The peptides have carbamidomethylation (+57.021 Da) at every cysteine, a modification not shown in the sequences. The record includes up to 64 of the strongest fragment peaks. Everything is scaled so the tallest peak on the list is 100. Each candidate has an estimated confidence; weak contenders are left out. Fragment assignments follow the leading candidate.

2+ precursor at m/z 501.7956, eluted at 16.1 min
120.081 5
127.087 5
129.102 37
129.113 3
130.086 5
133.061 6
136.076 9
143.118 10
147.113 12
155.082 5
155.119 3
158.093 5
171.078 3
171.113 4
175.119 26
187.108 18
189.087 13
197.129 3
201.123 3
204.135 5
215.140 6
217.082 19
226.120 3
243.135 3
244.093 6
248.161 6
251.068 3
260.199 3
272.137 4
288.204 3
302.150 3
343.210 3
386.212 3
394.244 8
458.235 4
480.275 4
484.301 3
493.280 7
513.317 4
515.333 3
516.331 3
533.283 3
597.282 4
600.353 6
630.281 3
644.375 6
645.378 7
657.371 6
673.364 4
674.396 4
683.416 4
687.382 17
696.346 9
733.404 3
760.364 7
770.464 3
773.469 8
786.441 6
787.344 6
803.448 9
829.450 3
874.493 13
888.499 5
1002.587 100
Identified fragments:
mz,ion
147.113,y(1) +K
248.161,y(2) +T
803.448,y(7)
874.493,y(8) +A
129.102,y(1)-H2O
130.086,y(1)-NH3
493.280,p-NH3^2
1002.587,p
Sequence: KALEELATK (prob. 90%)
Formula: C44H79N11O15
Calculated monoisotopic mass: 1001.5757 Da
Precursor error: +0.9 ppm
Explained intensity: 37%
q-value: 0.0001
From protein: Tubulin polymerization-promoting protein family member 3 (TPPP3, Q9BW30)
Position in protein: 77-85
Taxon: Homo sapiens
Neutral mass: 1001.577 Da
Order not shown by the fragments: L3-A7

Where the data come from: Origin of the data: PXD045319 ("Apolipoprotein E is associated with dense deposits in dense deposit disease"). Biological source: Homo sapiens. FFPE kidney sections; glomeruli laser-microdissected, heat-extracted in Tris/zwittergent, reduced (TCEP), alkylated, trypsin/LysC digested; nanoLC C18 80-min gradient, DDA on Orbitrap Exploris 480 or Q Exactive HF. Experimental condition: material: laser-microdissected glomeruli (FFPE kidney biopsy). Digestion protease: trypsin.